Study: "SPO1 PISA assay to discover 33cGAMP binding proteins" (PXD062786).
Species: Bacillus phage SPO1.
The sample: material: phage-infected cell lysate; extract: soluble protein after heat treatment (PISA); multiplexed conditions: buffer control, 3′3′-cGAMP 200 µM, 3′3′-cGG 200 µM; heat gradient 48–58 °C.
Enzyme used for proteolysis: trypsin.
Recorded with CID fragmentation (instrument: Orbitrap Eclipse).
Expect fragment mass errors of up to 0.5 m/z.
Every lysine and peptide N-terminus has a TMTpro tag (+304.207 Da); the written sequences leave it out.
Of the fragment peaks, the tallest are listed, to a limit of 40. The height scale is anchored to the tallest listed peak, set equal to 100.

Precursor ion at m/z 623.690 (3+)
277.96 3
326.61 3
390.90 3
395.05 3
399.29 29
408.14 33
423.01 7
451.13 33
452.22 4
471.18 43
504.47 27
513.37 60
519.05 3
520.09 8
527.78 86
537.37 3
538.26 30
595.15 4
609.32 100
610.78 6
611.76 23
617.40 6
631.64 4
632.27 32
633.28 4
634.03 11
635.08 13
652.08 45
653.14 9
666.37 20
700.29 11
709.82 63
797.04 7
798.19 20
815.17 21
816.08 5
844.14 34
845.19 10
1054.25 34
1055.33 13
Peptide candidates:
1. DVLPDPIYNSK (0.99)
Modifications: only the fixed ones | Calculated mass: 1868.0541 Da | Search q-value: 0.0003
Fragment matches: 609.32: b8(2+), 527.78: b7(2+), 709.82: b10(2+), 513.37: y6(2+), 652.08: y3, 471.18: b6(2+), 1054.25: b7, 844.14: b5, 451.13: y1, 408.14: y4(2+), 632.27: b3, 538.26: y2, 504.47: y6-H2O(2+) or y6-NH3(2+), 815.17: y4, 666.37: b9(2+), 798.19: y4-NH3, 1055.33: b7 M+1, 635.08: y3-NH3, 634.03: y3-H2O, 845.19: b5 M+1, 653.14: y3 M+1, 520.09: y2-H2O, 797.04: y4-H2O, 816.08: y4 M+1, 633.28: b3 M+1, 452.22: y1 M+1, 326.61: y3(2+), 519.05: b2